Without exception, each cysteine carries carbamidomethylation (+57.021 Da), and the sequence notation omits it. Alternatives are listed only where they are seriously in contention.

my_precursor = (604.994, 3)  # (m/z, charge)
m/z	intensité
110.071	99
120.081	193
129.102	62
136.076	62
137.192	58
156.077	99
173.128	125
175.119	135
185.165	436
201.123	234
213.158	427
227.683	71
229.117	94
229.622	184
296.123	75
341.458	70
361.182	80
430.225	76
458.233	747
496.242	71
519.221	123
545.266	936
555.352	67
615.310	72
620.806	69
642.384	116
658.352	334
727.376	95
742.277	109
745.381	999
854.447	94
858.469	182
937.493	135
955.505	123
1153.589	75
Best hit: IVMTQSPPTLSLSPGER
Estimated probability: 90%
Modified residues: none | Calculated mass: 1811.9451 Da | Matched intensity: 76% | Bond coverage: 9 of 16 | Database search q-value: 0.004 | Protein: Probable non-functional immunoglobulin kappa variable 3-7 (IGKV3-7, A0A075B6H7) | Residues: 22-38 | Observed mass: 1811.960 Da | Peptide ends: one end was not made by the enzyme | Stretches of unproven order: I1-V2, M3-P8, G15-E16
Explained peaks:
175.119 → y(1)
361.182 → y(3)
458.233 → y(4)
229.622 → y(4) 2+
545.266 → y(5)
658.352 → y(6)
745.381 → y(7)
858.469 → y(8)
213.158 → b(2)
854.447 → b(8)
955.505 → b(9)
727.376 → y(7)-H2O
937.493 → b(9)-H2O
185.165 → a(2)
173.128 → int LS-CO
201.123 → int LS

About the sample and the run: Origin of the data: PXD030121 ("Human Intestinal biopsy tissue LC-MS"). The analysed material came from Homo sapiens. Experimental condition: material: colon biopsy tissue; clinical group: severe ulcerative colitis; treatment: none (no infliximab history). The protein sample was treated with trypsin for digestion. MS2 spectra: HCD, acquired on Orbitrap Exploris 480.